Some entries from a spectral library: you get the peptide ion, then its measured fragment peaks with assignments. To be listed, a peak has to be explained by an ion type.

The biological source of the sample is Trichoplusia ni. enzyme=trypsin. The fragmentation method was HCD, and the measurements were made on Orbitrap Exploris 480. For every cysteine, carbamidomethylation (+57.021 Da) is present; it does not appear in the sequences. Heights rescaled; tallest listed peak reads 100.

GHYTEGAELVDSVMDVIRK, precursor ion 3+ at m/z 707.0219
136.077|10 immonium Y
159.114|5 int SV-CO
167.094|20 a2
185.166|7 int LV-CO
187.109|7 int SV
195.089|72 b2
213.161|4 int LV
215.104|7 int VD
258.110|5 int EGA
284.126|8 int VDS-H2O
302.136|6 int VDS
303.216|8 y2
328.190|4 int LVD
358.153|22 b3
381.222|7 y6^2+
416.302|6 y3
423.177|9 b8^2+
459.200|8 b4
470.716|4 b9-H2O^2+
474.273|7 y8^2+
479.720|11 b9^2+
515.369|24 y4
529.257|4 b10^2+
570.236|4 b5-H2O
581.324|4 y10^2+
588.246|10 b5
630.398|37 y5
645.266|10 b6
698.296|4 b7-H2O
716.304|27 b7
761.439|83 y6
817.350|6 a8
827.339|8 b8-H2O
845.347|100 b8
860.507|21 y7
881.465|5 y16^2+
930.432|5 a9
940.420|8 b9-H2O
947.541|42 y8
958.434|47 b9
962.998|4 y17^2+
963.494|6 y17^2+ isotope
1044.562|7 y9-H2O
1045.549|8 y9-NH3
1057.499|8 b10
1062.568|92 y9
1161.638|33 y10
1172.524|5 b11
1241.549|10 b12-H2O
1259.561|7 b12
1274.721|10 y11
1403.763|6 y12
Certainty: 99%

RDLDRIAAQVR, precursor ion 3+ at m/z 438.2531
157.110|9 y1-H2O
158.093|24 y1-NH3
175.120|81 y1
255.110|8 b2-NH3
257.161|7 y2-NH3
272.137|30 b2
274.191|7 y2
320.165|8 b5-NH3^2+
328.679|46 b5^2+
368.197|8 b3-NH3
385.221|19 b3
402.250|17 y3
407.259|85 y7^2+
420.741|10 b7^2+
432.253|8 parent-H2O^3+
432.579|100 parent-NH3^3+
456.258|32 b8^2+
464.773|23 y8^2+
473.286|35 y4
483.225|9 b4-NH3
500.249|47 b4
511.776|23 b9-NH3^2+
520.290|86 b9^2+
521.316|59 y9^2+
544.325|93 y5
569.822|30 b10^2+
570.316|18 y10-NH3^2+
578.830|77 y10^2+
639.326|44 b5-NH3
657.410|37 y6
752.412|9 b6-NH3
Certainty: 99%

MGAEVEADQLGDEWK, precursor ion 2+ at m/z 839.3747
129.067|18 int GA
129.103|8 y1-H2O
130.087|7 y1-NH3
147.114|10 y1
159.093|13 immonium W
161.076|5 a2
173.094|4 int AE-CO
189.071|59 b2
201.088|27 int AE
201.125|12 int EV-CO
211.110|4 int EV-H2O
229.119|13 int EV
258.110|38 int GAE
260.108|76 b3
300.157|11 int AEV
302.101|5 int GDE
315.132|8 int ADQ
316.168|5 y2-NH3
333.194|29 y2
357.179|18 int DQL
361.156|22 a4
371.140|13 b4-H2O
389.152|55 b4
444.227|14 y3-H2O
460.224|18 a5
462.238|16 y3
488.222|12 b5
577.266|13 y4
617.267|4 b6
634.288|57 y5
747.374|33 y6
857.423|7 y7-H2O
875.432|24 y7
990.461|42 y8
1044.473|6 b10
1061.497|74 y9
1172.527|17 y10-H2O
1190.540|100 y10
1289.610|53 y11
1400.644|6 y12-H2O
1418.650|17 y12
1489.685|4 y13
1546.713|9 y14
Certainty: 99%

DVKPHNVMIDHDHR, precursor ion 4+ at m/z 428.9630
175.120|38 y1
186.125|19 int NV-CO
187.109|97 a2
207.125|7 int PH-CO
214.120|11 int NV
215.104|11 b2
226.156|10 int KP
235.120|24 int PH
252.111|7 int HN
253.095|11 int DH
282.637|29 y4^2+
289.160|10 b5^2+
294.169|5 y2-H2O
312.180|100 y2
340.152|8 y5^2+
346.182|19 b6^2+
363.217|7 int KPH
368.122|5 int DHD
395.717|5 b7^2+
396.694|9 y6^2+
425.202|16 y10^3+
427.207|18 y3
448.234|7 int PHNV
457.554|23 y11^3+
462.214|16 y7^2+
477.262|5 int KPHN
500.252|15 y12^3+
511.749|8 y8^2+
564.268|25 y4
568.770|10 y9^2+
577.313|9 b5
579.275|6 int PHNVM
637.301|12 y10^2+
679.295|28 y5
685.828|10 y11^2+
792.381|19 y6
923.421|13 y7
1136.537|6 y9
Certainty: 99%

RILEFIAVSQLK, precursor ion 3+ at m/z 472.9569
120.082|50 immonium F
129.103|10 y1-H2O
143.119|8 int AV-CO
147.114|8 y1
171.114|7 int AV
216.099|15 int SQ
260.199|17 y2
383.281|6 b3
388.263|5 y3
475.292|28 y4
484.327|6 a4
512.323|68 b4
574.359|33 y5
631.398|24 a5
645.398|57 y6
659.392|100 b5
744.482|19 a6
772.480|14 b6
843.511|9 b7
Certainty: 99%

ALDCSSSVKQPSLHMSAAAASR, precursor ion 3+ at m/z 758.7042
133.044|13 immonium C(cam)
157.135|80 a2
175.121|8 y1
185.130|36 b2
228.173|7 int VK
229.120|7 int LD
248.072|7 int CS
276.067|7 int DC
300.157|23 b3
404.228|13 y4
451.221|42 y9^2+
460.191|5 b4
475.266|14 y5
546.305|18 y6
599.807|47 y12^2+
633.336|75 y7
654.834|14 y13-H2O^2+
655.327|34 y13-NH3^2+
658.994|18 y19^3+
697.336|22 y20^3+
727.887|18 y14^2+
728.385|26 y14^2+ isotope
735.028|7 y21^3+
747.362|9 b14-NH3^2+
752.707|7 parent-H2O^3+
755.875|9 b14^2+
764.379|84 y8
820.935|16 y16^2+
864.456|22 y17^2+
901.434|49 y9
907.967|25 y18^2+
987.982|23 y19^2+
1014.520|9 y10
1045.497|27 y20^2+
1058.510|9 b10-H2O
1076.511|14 b10
1101.556|12 y11
1198.607|100 y12
1326.675|16 y13
1373.687|9 b13
Certainty: 99%